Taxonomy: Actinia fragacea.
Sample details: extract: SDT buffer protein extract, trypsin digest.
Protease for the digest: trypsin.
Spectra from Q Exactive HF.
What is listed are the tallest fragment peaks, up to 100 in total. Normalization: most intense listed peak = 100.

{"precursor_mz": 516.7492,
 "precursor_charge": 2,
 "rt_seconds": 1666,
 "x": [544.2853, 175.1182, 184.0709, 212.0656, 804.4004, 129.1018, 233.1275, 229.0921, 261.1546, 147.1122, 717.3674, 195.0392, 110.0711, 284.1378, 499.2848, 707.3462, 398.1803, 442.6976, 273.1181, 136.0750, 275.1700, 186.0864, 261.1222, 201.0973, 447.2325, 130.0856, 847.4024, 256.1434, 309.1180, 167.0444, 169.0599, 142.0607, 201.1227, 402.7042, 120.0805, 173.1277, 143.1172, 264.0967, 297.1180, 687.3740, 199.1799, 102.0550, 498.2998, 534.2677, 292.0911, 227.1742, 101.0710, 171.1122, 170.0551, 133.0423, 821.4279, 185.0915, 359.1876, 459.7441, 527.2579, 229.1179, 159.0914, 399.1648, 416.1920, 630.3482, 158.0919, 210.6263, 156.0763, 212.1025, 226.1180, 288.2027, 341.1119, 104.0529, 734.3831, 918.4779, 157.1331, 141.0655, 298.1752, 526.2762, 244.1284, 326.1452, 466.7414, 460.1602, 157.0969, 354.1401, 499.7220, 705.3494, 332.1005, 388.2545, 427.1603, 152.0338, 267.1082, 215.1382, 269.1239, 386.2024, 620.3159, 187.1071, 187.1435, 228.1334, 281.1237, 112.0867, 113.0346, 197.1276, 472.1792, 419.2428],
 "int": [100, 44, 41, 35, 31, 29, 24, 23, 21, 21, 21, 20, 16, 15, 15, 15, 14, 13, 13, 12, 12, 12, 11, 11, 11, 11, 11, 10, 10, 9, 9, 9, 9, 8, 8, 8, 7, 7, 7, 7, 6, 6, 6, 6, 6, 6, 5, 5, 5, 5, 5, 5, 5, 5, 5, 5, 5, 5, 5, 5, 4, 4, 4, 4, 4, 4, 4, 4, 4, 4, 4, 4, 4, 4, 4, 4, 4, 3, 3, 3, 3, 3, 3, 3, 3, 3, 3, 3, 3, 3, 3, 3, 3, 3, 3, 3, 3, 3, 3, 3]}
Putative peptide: NNPYPWNK
P(correct): 0.99
Modifications: none | Monoisotopic mass: 1031.4825 Da | Intensity explained: 39% | Backbone bonds with an ion: 6 of 7 | Precursor neutral mass: 1031.484 Da
Peaks accounted for: 129.1018: y1-18, 130.0856: y1-17, 136.0750: Imm-Y, 147.1122: y1, 159.0914: Imm-W, 201.0973: a2, 212.0656: b2-17, 229.0921: b2, 244.1284: y2-17, 261.1546: y2, 309.1180: b3-17, 326.1452: b3, 398.1803: internal-PWN, 402.7042: y6^2, 447.2325: y3, 472.1792: b4-17, 526.2762: y4-18, 527.2579: y4-17, 544.2853: y4, 707.3462: y5, 804.4004: y6